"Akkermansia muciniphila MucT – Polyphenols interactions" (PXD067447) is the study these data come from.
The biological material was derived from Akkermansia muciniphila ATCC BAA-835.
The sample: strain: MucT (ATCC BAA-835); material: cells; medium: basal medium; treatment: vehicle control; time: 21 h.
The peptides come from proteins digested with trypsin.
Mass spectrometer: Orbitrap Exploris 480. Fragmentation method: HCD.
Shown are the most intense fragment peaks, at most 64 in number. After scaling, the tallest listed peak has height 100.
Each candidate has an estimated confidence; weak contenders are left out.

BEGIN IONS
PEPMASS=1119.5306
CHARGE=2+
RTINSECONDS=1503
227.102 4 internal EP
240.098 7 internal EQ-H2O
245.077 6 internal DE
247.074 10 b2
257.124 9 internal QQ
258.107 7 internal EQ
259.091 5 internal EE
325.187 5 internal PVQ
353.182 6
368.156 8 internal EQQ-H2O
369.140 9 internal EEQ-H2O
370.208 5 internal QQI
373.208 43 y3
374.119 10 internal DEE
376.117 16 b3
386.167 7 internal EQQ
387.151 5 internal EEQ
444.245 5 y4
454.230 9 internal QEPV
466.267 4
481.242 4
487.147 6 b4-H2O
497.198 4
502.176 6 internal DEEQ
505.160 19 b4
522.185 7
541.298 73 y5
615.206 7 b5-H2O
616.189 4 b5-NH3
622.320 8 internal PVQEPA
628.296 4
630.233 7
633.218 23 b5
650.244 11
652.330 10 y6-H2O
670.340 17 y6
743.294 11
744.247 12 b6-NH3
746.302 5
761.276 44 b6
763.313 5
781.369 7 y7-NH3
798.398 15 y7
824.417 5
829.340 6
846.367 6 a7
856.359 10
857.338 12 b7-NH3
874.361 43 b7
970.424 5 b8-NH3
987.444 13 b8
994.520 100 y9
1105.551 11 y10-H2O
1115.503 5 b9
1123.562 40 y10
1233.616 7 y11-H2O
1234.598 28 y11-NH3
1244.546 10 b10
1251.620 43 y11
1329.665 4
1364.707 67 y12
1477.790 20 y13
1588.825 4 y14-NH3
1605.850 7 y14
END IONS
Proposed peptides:
- MDEEQQIIQEPVQEPAPEK 99%
Calculated mass: 2237.0522 Da
Explained intensity: 90%
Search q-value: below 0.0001
Source protein: DUF4870 domain-containing protein (Amuc_2134, B2UPR5)
Protein's organism: Akkermansia muciniphila
Precursor neutral mass: 2237.047 Da
Order not shown by the fragments: M1-D2, P11-V12, P17-K19